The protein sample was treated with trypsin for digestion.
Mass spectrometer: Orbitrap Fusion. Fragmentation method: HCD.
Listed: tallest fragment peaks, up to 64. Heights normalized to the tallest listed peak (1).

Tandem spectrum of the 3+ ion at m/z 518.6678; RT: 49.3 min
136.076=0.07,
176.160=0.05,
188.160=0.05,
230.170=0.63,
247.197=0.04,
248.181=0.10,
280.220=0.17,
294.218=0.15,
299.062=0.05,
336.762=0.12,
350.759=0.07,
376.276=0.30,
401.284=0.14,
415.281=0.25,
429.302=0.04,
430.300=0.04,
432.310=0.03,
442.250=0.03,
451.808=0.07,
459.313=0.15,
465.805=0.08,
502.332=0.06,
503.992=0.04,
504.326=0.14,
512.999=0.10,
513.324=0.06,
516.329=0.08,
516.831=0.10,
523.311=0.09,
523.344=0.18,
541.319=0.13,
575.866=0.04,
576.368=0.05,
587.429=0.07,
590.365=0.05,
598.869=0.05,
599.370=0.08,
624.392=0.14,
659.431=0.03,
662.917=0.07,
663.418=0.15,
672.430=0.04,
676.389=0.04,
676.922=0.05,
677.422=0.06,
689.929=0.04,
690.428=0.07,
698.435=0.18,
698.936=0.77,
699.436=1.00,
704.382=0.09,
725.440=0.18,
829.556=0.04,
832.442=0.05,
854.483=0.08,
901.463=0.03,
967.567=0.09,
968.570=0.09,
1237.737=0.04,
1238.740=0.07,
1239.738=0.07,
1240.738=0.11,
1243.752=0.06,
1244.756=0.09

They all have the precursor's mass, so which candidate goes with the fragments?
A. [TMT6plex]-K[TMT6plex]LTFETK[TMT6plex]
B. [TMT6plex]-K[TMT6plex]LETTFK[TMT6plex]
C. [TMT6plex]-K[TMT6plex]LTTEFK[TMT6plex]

Select B ([TMT6plex]-K[TMT6plex]LETTFK[TMT6plex]).

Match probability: 0.99
Matched peaks: tag ion = 230.170, b1²⁺ = 294.218, b2²⁺ = 350.759, y1 = 376.276, b3²⁺ = 415.281, b4²⁺ = 465.805, b5²⁺ = 516.329, y2 = 523.344, b1 = 587.429, y3 = 624.392, y4 = 725.440, b3 = 829.556, y5 = 854.483, y6 = 967.567, y6 M+1 = 968.570